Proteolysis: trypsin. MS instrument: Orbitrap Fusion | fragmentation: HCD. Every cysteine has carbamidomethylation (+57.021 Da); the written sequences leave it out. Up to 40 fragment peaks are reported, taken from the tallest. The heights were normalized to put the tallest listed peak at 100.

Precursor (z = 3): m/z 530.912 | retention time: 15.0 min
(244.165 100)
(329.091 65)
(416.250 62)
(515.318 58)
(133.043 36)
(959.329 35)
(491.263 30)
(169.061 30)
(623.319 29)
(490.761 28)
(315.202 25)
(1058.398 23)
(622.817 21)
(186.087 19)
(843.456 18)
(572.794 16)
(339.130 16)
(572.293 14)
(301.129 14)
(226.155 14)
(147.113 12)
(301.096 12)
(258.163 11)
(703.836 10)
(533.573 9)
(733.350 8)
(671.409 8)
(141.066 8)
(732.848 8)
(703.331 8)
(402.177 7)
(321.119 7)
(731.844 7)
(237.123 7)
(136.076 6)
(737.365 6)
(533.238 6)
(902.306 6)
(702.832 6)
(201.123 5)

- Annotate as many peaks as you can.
    147.113 y1
  244.165 y2
  315.202 y3
  416.250 y4
  515.318 y5
  258.163 y5²⁺
  671.409 y7
  843.456 y9
  490.761 y10²⁺
  572.293 y11²⁺
  622.817 y12²⁺
  702.832 y13²⁺
  226.155 y2-H2O
  169.061 b2-H2O
  329.091 b3-H2O
  902.306 b8-H2O
  959.329 b9-H2O
  1058.398 b10-H2O
  201.123 int. VT
  301.129 int. YH
  402.177 int. TYH
  133.043 imm(C(cam))
  136.076 imm(Y)
  491.263 y10²⁺ iso1
  572.794 y11²⁺ iso1
  623.319 y12²⁺ iso1
  703.331 y13²⁺ iso1
  703.836 y13²⁺ iso2

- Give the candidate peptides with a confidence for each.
  EGCTYHGDGVVTAPK (firm, 99%)

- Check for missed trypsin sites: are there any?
  Missed cleavages: none.

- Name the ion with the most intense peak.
  Ion: y2. m/z: 244.165. Corresponds to the last 2 residues (PK), charge 1+.